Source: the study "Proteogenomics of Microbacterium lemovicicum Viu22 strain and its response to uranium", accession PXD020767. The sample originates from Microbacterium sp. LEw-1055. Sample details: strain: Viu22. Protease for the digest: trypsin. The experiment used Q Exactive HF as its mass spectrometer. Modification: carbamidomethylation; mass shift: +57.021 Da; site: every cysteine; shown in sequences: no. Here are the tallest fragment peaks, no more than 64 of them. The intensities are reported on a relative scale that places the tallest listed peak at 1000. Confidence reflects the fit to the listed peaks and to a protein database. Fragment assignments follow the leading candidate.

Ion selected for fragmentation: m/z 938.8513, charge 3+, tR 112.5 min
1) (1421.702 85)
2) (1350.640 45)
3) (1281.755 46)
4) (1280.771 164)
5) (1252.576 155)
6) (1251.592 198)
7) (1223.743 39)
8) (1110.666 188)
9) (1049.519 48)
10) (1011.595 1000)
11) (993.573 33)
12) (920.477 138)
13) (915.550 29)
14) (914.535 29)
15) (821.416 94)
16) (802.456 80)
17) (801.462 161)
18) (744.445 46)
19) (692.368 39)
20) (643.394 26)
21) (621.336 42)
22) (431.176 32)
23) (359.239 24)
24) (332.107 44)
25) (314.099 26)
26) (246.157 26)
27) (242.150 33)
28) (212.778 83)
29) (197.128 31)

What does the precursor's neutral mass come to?
The expression (m/z − 1.00728) × 3 evaluates to 2813.532 Da.

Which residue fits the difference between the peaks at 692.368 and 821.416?
Observed difference: 129.048. Matching residue: glutamate (E). Residue mass: 129.043.

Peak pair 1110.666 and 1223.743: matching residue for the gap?
The interval measures 113.077 and matches leucine or isoleucine (L/I), residue mass 113.084.

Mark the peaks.
int VP at 197.128, b3 at 242.150, y2 at 246.157, int ESD-H2O at 314.099, int ESD at 332.107, y3 at 359.239, int VESD at 431.176, b6 at 621.336, y6 at 643.394, b7 at 692.368, y7 at 744.445, y8 at 801.462, b8 at 821.416, y9 at 914.535, b9 at 920.477, y10-H2O at 993.573, y10 at 1011.595, b10 at 1049.519, y11 at 1110.666, y12 at 1223.743, b12 at 1251.592, y13 at 1280.771, b13 at 1350.640, b14 at 1421.702

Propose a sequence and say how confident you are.
- AVAEHLAEVESDVALGIVPLGTGNLLAR: confident

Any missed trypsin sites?
None were missed.

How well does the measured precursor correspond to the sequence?
The calculated m/z equals 938.8502; accordingly, the error equals +1.2 ppm.

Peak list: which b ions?
b3, b6, b7, b8, b9, b10, b12, b13 and b14.

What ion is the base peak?
m/z 1011.595 is assigned as y10, that is, the last 10 residues (PLGTGNLLAR), charge 1+.